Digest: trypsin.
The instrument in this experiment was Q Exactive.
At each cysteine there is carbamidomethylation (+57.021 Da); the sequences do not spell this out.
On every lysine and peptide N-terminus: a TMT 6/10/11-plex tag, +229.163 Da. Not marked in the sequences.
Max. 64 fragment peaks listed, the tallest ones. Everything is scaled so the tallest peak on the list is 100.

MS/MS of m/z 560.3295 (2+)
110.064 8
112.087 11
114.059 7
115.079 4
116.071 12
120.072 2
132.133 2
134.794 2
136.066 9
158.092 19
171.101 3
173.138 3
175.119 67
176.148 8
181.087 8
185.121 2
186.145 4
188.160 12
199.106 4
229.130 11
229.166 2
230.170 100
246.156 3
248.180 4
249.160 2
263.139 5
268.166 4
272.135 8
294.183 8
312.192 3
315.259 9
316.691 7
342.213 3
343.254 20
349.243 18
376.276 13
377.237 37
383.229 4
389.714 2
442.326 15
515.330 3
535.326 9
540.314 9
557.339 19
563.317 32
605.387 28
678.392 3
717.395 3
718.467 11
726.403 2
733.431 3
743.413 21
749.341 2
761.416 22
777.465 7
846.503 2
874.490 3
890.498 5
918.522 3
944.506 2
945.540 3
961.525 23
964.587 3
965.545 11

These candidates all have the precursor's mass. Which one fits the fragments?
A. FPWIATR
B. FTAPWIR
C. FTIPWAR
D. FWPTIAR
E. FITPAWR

The answer is FWPTIAR, option D. The counts of b and y ions that match are 4 for A, 4 for B, 6 for C, 9 for D and 4 for E.

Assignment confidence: 95%
Peaks accounted for:
- y1, 175.119
- y2, 246.156
- y5, 557.339
- y6, 743.413
- b1, 377.237
- b2, 563.317
- b4, 761.416
- b5, 874.490
- b6, 945.540
- y1-NH3, 158.092
- y2-NH3, 229.130
- y3-NH3, 342.213
- y5-NH3, 540.314
- a1, 349.243
- a2, 535.326
- a5, 846.503
- int PTI-H2O, 294.183
- int PTI, 312.192
- int PTIA, 383.229
- immonium R-NH3, 112.087
- tag ion, 230.170